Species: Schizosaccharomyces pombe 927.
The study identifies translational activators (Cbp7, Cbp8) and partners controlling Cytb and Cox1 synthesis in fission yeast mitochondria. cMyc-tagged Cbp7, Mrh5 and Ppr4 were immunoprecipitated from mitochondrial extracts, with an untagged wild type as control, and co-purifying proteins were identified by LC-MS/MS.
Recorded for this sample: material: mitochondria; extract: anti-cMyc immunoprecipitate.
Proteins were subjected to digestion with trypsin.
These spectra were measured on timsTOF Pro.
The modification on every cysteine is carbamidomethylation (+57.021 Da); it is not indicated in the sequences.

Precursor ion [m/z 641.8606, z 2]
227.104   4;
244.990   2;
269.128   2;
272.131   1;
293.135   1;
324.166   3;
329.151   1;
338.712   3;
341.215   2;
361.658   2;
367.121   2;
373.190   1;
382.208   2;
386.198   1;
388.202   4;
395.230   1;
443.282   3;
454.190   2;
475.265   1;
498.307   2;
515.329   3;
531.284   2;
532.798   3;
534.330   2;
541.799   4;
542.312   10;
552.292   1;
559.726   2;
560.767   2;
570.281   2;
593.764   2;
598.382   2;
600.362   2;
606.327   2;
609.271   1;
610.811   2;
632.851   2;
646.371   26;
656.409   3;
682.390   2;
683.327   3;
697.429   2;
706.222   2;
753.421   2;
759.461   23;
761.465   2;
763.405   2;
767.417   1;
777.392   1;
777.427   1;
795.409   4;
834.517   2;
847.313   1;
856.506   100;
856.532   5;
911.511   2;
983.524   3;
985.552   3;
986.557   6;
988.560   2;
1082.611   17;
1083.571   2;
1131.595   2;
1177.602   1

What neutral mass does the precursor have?
1281.707 Da, where the mass equals 2 times (m/z − 1.00728).

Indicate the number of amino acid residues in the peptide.
Peptide length = 11 residues.

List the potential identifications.
* TVPEPIMNLLR (prob. 0.99)

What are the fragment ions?
227.104 PE internal, 498.307 y4-NH3, 515.329 y4, 532.798 y9-H2O++, 541.799 y9++, 632.851 parent-H2O++, 646.371 y5, 759.461 y6, 856.506 y7, 985.552 y8, 1082.611 y9

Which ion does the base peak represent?
Peak at m/z 856.506, assigned y7: the last 7 residues (PIMNLLR), charge 1+.